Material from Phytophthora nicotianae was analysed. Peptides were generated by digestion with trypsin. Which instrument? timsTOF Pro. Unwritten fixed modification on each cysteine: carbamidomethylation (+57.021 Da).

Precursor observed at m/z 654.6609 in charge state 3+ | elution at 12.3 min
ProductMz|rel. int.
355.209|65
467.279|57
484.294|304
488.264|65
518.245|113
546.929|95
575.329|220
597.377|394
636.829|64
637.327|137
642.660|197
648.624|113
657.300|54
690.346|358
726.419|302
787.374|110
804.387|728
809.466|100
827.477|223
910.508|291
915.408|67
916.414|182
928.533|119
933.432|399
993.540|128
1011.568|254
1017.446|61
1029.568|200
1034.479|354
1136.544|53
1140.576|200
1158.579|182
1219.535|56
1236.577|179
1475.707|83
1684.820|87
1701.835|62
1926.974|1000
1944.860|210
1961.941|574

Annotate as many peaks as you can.
690.346 -> y6 | 804.387 -> y7 | 933.432 -> y8 | 1034.479 -> y9 | 1236.577 -> y11 | 484.294 -> b4 | 597.377 -> b5 | 726.419 -> b6 | 827.477 -> b7 | 1029.568 -> b9 | 636.829 -> b11++ | 1701.835 -> b15 | 787.374 -> y7-NH3 | 915.408 -> y8-H2O | 916.414 -> y8-NH3 | 1017.446 -> y9-NH3 | 1219.535 -> y11-NH3 | 809.466 -> b7-H2O | 910.508 -> b8-H2O | 1011.568 -> b9-H2O | 1684.820 -> b15-NH3

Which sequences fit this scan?
  KNLQIETTTENDSNINK [90%]

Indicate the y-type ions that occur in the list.
y6, y7, y8, y9 and y11.

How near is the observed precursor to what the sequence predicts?
The error is -4.7 ppm, given a calculated m/z of 654.6640.

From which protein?
Cytochrome c oxidase subunit 3 (AM587_10002281, A0A0W8CRM2), residues 10 to 26; it is shared, with other genes numbering 1.